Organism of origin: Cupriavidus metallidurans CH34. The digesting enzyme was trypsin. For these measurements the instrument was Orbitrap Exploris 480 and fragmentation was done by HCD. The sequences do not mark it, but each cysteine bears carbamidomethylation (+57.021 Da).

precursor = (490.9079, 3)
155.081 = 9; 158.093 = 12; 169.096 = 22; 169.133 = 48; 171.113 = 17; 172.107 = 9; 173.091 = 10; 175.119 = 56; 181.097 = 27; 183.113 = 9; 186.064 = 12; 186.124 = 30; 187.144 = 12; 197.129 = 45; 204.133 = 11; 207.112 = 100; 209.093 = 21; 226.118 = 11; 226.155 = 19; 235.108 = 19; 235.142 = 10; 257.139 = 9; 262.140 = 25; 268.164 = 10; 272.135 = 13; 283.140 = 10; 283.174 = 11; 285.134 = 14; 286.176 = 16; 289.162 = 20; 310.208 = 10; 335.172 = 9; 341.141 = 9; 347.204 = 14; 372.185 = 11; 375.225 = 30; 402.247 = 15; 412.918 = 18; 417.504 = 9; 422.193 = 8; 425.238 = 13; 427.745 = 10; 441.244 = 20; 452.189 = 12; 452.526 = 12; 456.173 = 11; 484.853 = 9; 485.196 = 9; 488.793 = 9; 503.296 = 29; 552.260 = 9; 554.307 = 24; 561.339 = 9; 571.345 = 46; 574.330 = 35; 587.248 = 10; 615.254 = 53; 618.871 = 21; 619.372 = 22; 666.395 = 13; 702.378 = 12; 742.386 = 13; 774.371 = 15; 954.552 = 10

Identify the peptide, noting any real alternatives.
1) HFESGGPGQATINR: 0.99

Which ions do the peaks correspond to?
y1: 175.119
b6: 615.254
y5: 574.330
y4: 503.296
y2: 289.162
internal-ATI: 286.176
y3: 402.247
b2: 285.134
y2-17: 272.135
y7-17: 742.386
y6: 702.378
y1-17: 158.093
internal-ATI-18: 268.164
internal-PGQ: 283.140
a2: 257.139